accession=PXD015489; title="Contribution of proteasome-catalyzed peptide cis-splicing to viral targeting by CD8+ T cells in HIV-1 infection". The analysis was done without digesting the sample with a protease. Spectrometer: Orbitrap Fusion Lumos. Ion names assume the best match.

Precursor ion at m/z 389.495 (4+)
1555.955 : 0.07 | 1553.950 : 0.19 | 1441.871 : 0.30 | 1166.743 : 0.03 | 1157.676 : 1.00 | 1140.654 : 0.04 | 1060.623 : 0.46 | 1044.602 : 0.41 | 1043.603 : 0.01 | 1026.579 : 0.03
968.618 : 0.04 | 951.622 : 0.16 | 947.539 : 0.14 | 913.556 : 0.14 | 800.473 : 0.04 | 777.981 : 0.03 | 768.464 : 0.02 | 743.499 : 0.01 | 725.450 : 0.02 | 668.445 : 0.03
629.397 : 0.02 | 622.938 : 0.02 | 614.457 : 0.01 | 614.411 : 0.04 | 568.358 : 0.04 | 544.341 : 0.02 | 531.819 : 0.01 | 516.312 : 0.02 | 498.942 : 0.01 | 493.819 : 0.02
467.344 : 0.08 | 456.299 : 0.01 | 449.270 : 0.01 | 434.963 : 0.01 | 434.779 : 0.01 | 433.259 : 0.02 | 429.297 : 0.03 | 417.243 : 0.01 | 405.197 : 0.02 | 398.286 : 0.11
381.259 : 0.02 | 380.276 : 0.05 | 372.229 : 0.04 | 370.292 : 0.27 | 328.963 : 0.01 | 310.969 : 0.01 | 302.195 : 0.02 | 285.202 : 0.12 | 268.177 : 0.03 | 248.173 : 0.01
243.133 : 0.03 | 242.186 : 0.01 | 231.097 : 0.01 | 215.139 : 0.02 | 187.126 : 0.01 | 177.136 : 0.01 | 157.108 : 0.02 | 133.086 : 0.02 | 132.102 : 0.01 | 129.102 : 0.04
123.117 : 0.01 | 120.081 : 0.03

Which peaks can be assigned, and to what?
132.102	y(1)
417.243	y(3)
516.312	y(4)
629.397	y(5)
913.556	y(7)
1060.623	y(8)
1157.676	y(9)
285.202	b(2)
398.286	b(3)
248.173	b(4)^2+
243.133	y(2)-H2O
768.464	y(6)-NH3
1043.603	y(8)-NH3
1140.654	y(9)-NH3
268.177	b(2)-NH3
380.276	b(3)-H2O
381.259	b(3)-NH3
370.292	a(3)
777.981	p^2+
242.186	int KL
120.081	Imm-F

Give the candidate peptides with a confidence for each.
RKLPFQRLVREI (confidence 99%)

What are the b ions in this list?
b2, b3 and b4.

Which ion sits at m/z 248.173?
m/z 248.173 is labelled b(4)^2+, which refers to the first 4 residues (RKLP), charge 2+.